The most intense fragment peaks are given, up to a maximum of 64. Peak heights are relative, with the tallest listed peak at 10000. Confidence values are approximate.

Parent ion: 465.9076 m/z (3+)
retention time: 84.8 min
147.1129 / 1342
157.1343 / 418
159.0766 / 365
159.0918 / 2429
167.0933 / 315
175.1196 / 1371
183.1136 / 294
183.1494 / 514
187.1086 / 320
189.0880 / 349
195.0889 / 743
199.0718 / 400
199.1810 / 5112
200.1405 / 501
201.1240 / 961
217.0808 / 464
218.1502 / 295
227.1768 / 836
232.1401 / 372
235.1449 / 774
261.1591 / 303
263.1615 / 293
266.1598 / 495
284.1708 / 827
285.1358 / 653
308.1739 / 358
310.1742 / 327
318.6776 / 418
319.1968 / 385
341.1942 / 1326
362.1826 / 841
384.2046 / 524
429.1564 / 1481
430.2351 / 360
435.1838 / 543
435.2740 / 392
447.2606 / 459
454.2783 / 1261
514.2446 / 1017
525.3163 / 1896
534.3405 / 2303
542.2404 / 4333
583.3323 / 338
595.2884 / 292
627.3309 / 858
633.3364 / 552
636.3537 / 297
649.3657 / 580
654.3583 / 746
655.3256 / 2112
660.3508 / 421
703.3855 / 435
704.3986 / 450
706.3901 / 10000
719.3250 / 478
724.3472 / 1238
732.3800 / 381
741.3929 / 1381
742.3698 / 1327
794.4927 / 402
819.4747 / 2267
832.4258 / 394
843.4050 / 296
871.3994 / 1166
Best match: C[+39.9949]RELLSEALGHK
Estimated confidence: medium, 70%
Identified fragments:
- y1+, 147.1129
- y2+, 284.1708
- y3+, 341.1942
- y4+, 454.2783
- y5+, 525.3163
- y5++, 263.1615
- y6+, 654.3583
- y7+, 741.3929
- b3+, 429.1564
- b4+, 542.2404
- b5+, 655.3256
- b7+, 871.3994
- y2-H2O+, 266.1598
- y6-H2O+, 636.3537
- y6-H2O++, 318.6776
- b6-H2O+, 724.3472
- a4+, 514.2446
- a5+, 627.3309
- a7+, 843.4050
- int(LGH), 308.1739

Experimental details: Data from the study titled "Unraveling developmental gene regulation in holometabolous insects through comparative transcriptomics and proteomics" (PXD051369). In terms of species, the sample is from Bombyx mori. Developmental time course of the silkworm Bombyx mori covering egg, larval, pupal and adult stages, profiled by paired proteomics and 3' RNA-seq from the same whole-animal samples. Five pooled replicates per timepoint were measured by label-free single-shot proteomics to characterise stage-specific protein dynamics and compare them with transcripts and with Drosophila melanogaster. Conditions of this sample: material: whole animal; time: pupa, day 3 post-pupation; stage: pupa. Proteins were digested with trypsin. The spectra come from Orbitrap Exploris 480, and fragmentation was by HCD.